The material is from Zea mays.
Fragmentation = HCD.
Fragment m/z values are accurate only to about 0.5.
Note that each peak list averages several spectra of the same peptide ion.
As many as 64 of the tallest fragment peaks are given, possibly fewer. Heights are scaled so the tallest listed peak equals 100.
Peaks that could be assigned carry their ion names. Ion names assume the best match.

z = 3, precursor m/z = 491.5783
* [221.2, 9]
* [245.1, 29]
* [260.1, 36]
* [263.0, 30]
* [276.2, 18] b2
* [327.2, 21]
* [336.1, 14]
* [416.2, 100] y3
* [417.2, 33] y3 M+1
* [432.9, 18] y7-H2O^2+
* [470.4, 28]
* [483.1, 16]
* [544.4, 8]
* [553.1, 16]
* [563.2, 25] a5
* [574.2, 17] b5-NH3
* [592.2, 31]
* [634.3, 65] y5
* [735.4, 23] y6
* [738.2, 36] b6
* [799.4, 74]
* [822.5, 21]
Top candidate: KFDEAFTM(ox)ALQR (prob. 90%)
Modified residues: oxidation on M8
Molecular formula: C65H101N17O20S
Matched intensity: 50%
Bonds covered: 4 of 11